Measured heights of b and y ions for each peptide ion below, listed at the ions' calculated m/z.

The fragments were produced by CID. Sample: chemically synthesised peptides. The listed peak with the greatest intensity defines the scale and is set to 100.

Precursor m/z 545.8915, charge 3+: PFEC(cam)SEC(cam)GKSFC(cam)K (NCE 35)
245.1284 12 b2
271.1256 2 y4^2
307.1435 5 y2
335.1731 2 y5^2
374.1711 7 b3
443.6991 20 y7^2
454.2119 8 y3
508.2204 15 y8^2
534.2017 18 b4
541.2439 4 y4
551.7365 2 y9^2
591.7313 2 b10^2
621.2337 2 b5
631.7518 36 y10^2
665.2656 3 b11^2
669.3389 2 y5
696.2731 100 y11^2
726.3604 7 y6
745.2809 2 b12^2
750.2763 5 b6
769.8073 91 y12^2
886.3910 4 y7
910.3069 3 b7

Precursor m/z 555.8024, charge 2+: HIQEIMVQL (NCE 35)
251.1503 5 b2
260.1605 18 y2
359.2289 15 y3
376.6916 10 b6^2
379.2088 3 b3
426.2258 100 b7^2
490.2694 83 y4
508.2514 3 b4
603.3535 1 y5
621.3355 27 b5
732.3961 4 y6
752.3760 45 b6
851.4444 51 b7
979.5030 10 b8

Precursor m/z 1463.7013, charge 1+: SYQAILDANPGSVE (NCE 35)
450.1983 3 b4
488.2351 17 y5
563.2824 10 b5
602.2780 17 y6
673.3151 4 y7
676.3665 10 b6
788.3421 6 y8
791.3934 10 b7
862.4305 36 b8
901.4261 14 y9
976.4734 92 b9
1014.5102 5 y10
1073.5262 6 b10
1085.5474 6 y11
1130.5476 15 b11
1213.6060 6 y12
1217.5797 28 b12
1316.6481 100 b13

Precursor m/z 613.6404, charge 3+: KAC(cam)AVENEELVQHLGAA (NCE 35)
218.1135 3 y3
331.1976 6 y4
348.1954 4 y7^2
360.1700 1 b3
404.7374 4 y8^2
431.2071 2 b4
451.7055 3 b8^2
468.2565 15 y5
469.2587 4 y9^2
516.2267 9 b9^2
530.2755 7 b5
533.7800 2 y10^2
572.7688 14 b10^2
590.8015 5 y11^2
596.3151 28 y6
622.3030 10 b11^2
655.3228 3 y12^2
659.3181 3 b6
686.3323 17 b12^2
695.3835 18 y7
704.8570 2 y13^2
740.3755 2 y14^2
754.8618 35 b13^2
773.3610 3 b7
808.4676 8 y8
811.4037 63 b14^2
839.9145 100 b15^2
855.9094 9 y16^2
875.4330 95 b16^2
902.4036 2 b8
937.5101 3 y9
1031.4463 3 b9
1144.5303 3 b10

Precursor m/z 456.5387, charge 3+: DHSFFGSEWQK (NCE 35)
147.1128 33 y1
253.0931 33 b2
275.1714 11 y2
295.6503 11 y4^2
317.6346 28 b5^2
339.1663 61 y5^2
340.1252 11 b3
346.1454 50 b6^2
367.6770 89 y6^2
389.6614 39 b7^2
441.2112 22 y7^2
461.2507 67 y3
487.1936 89 b4
547.2224 33 b9^2
590.2933 50 y4
611.2516 100 b10^2
634.2620 72 b5
677.3253 33 y5
691.2834 33 b6
734.3468 50 y6
778.3155 11 b7
907.3581 6 b8

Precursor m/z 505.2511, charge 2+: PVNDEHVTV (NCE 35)
197.1284 12 b2
219.1339 26 y2
228.1343 2 y4^2
311.1714 4 b3
318.2024 3 y3
346.6536 22 b6^2
396.1878 36 b7^2
426.1983 16 b4
446.7116 100 b8^2
455.2613 17 y4
456.7247 4 y8^2
555.2409 4 b5
584.3038 9 y5
692.2998 25 b6
699.3308 5 y6
791.3682 48 b7
813.3737 40 y7
892.4159 3 b8
912.4421 4 y8

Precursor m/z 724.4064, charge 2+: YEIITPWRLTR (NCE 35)
276.1666 2 y2
293.1132 22 b2
389.2507 4 y3
406.1973 14 b3
414.7456 4 y6^2
465.2694 7 y7^2
519.2813 3 b4
521.8115 6 y8^2
530.2847 1 b8^2
545.3518 1 y4
578.3535 100 y9^2
620.3290 3 b5
637.3506 3 b10^2
642.8748 5 y10^2
828.4839 13 y6
929.5316 7 y7
1042.6156 2 y8
1059.5621 2 b8
1273.6940 11 b10

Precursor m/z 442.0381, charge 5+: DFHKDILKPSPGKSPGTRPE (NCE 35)
148.0604 3 y1
201.1108 3 y3^2
215.0993 3 b5^3
245.1132 4 y2
263.1026 2 b2
264.6319 4 b4^2
310.1664 1 y9^3
322.1454 13 b5^2
328.6718 28 y6^2
333.1870 2 b8^3
342.5173 14 y10^3
365.5380 3 b9^3
371.5280 3 y11^3
372.1878 7 y7^2
378.6874 7 b6^2
394.5486 7 b10^3
400.1616 9 b3
401.2143 8 y3
403.8789 14 y12^3
426.8995 27 b11^3
435.2294 100 b7^2
436.2352 16 y8^2
446.5772 2 y13^3
464.7460 3 y9^2
484.2719 11 y14^3
488.6050 14 b13^3
499.2769 54 b8^2
502.2620 16 y4
513.2723 33 y10^2
517.6157 5 b14^3
521.9666 21 y15^3
528.2565 10 b4
547.8033 7 b9^2
549.9666 6 b15^3
556.7884 4 y11^2
559.2834 14 y5
560.3090 16 y16^3
568.9738 3 b16^3
591.3193 6 b10^2
602.6563 3 b17^3
603.0073 2 y17^3
605.3148 21 y12^2
639.8457 3 b11^2
643.2834 3 b5
648.6935 1 y18^3
654.6901 1 b18^3
656.3362 9 y6
668.3564 7 b12^2
669.3622 3 y13^2
725.9042 2 y14^2
732.4039 2 b13^2
743.3682 5 y7
756.3675 2 b6
869.4516 3 b7

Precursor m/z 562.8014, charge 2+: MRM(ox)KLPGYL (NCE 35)
288.1489 7 b2
295.1652 10 y2
387.2117 3 b6^2
415.7224 13 b7^2
435.1843 3 b3
449.2395 83 y4
497.2811 100 y8^2
676.3633 70 b5
830.4375 7 b7

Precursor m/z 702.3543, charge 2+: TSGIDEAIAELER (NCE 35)
246.1084 4 b3
304.1616 9 y2
359.1925 10 b4
417.2456 23 y3
465.7482 1 y8^2
474.2195 12 b5
523.2617 2 y9^2
546.2882 48 y4
579.8037 8 y10^2
603.2620 16 b6
608.3144 11 y11^2
617.3253 100 y5
651.8304 10 y12^2
674.2991 85 b7
730.4094 51 y6
787.3832 30 b8
801.4465 41 y7
858.4203 19 b9
930.4891 26 y8
987.4630 12 b10
1045.5160 69 y9
1100.5470 10 b11
1158.6001 8 y10
1215.6216 17 y11
1229.5896 5 b12

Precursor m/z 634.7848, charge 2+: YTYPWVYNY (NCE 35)
182.0812 3 y1
265.1183 1 b2
296.1241 10 y2
428.1816 3 b3
459.1874 88 y3
525.2344 4 b4
558.2559 17 y4
711.3137 16 b5
744.3351 3 y5
810.3821 100 b6
841.3879 17 y6
973.4454 14 b7
1004.4512 2 y7
1087.4884 15 b8

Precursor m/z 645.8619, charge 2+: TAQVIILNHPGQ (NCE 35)
204.0979 2 y2
301.1506 43 y3
400.2191 31 b4
438.2096 23 y4
446.2560 2 y8^2
495.7902 9 y9^2
513.3031 54 b5
544.3166 2 b10^2
552.2525 94 y5
559.8195 41 y10^2
572.8273 13 b11^2
595.3380 3 y11^2
626.3872 61 b6
665.3365 84 y6
739.4713 53 b7
778.4206 100 y7
853.5142 17 b8
891.5047 67 y8
990.5731 74 y9
1118.6317 3 y10
1144.6473 17 b11

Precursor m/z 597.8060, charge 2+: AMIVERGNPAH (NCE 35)
203.0849 3 b2
227.1139 2 y2
316.1689 4 b3
324.1666 16 y3
326.1697 1 y6^2
415.2374 2 b4
436.2263 3 b8^2
438.2096 1 y4
440.2252 7 y8^2
484.7527 7 b9^2
495.2310 5 y5
496.7672 22 y9^2
520.2713 8 b10^2
544.2800 4 b5
562.2875 8 y10^2
651.3322 7 y6
700.3810 6 b6
757.4025 3 b7
780.3748 10 y7
871.4454 48 b8
879.4431 12 y8
968.4982 3 b9
992.5272 6 y9
1039.5353 100 b10

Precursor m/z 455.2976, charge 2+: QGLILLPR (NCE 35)
175.1190 6 y1
186.0873 4 b2
272.1717 62 y2
299.1714 33 b3
306.2156 7 y5^2
362.7576 4 y6^2
385.2558 82 y3
391.2683 4 y7^2
412.2554 29 b4
498.3398 100 y4
525.3395 11 b5
611.4239 46 y5
638.4236 7 b6
724.5080 8 y6
735.4763 5 b7
781.5294 12 y7